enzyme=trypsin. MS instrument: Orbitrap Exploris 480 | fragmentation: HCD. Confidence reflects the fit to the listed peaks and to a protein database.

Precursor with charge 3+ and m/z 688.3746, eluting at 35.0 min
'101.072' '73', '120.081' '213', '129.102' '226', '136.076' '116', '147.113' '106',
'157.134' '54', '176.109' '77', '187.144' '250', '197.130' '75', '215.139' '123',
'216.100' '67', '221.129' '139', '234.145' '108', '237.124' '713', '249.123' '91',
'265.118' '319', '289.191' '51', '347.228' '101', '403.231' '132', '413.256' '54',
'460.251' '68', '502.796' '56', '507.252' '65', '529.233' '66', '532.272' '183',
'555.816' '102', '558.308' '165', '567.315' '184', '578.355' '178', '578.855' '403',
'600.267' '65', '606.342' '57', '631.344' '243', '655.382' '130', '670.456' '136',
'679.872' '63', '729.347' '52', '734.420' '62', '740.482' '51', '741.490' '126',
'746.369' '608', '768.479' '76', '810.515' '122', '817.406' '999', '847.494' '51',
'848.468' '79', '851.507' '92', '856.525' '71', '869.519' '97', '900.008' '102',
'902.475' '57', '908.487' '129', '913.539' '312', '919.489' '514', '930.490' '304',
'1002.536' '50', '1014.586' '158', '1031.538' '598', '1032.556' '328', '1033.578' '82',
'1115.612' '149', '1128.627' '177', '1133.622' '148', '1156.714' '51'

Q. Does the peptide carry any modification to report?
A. Modifications to report: none.

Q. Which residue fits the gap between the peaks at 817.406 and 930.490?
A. A difference of 113.084 is observed; it matches leucine or isoleucine (L/I), residue mass 113.084.

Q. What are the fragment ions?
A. 147.11 = y1 +K, 289.19 = y3 +AA, 403.23 = y4 +N, 532.27 = y5 +E, 631.34 = y6 +V, 746.37 = y7 +D, 817.41 = y8 +A, 930.49 = y9 +I, 1031.54 = y10 +T, 900.01 = y17^2, 265.12 = b2 +TY, 919.49 = b8, 460.25 = b8^2, 1133.62 = b10 +IT, 567.32 = b10^2, 129.10 = y1-H2O, 729.35 = y7-NH3, 1115.61 = b10-H2O, 558.31 = b10-H2O^2, 237.12 = a2, 187.14 = int. IT-CO, 197.13 = int. IT-H2O, 215.14 = int. IT, 136.08 = immonium Y

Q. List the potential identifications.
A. TYLEKVNAITIADVENAAK
Match confidence: very strong, 99%

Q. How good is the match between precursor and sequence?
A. Computed m/z 688.3722, giving +3.6 ppm error.